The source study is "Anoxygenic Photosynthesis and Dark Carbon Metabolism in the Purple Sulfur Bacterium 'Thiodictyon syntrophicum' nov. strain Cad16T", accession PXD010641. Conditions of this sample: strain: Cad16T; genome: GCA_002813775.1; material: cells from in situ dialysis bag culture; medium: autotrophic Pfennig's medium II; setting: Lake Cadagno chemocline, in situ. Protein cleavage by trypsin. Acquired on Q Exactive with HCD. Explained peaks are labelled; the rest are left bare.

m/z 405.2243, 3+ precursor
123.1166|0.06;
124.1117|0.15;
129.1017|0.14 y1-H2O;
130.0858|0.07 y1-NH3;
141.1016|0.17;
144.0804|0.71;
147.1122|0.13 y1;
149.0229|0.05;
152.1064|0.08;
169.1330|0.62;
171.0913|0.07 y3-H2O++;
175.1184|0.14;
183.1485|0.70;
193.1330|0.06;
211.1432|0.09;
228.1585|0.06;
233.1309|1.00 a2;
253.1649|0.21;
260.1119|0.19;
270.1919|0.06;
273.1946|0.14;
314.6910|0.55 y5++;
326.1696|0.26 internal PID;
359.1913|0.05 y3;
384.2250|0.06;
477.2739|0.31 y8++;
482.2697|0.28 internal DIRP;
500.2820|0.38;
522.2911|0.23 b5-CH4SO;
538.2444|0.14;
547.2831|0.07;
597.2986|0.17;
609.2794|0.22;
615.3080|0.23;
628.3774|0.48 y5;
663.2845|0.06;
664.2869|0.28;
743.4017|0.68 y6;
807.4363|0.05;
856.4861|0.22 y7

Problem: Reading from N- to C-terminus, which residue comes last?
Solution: K = lysine.

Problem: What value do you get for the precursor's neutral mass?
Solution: By the relation M = (m/z − 1.00728) × 3, M is 1212.651 Da.

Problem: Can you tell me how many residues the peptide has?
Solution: Length: 10 residues.

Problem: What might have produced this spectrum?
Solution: {"M(ox)IPIDIRPDK": "99%"}

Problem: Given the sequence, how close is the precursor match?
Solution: Using the theoretical m/z of 405.2252, one obtains an error of -2.1 ppm.

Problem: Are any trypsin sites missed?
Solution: None present.

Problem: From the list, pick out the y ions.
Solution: y1, y3, y5, y6, y7 and y8.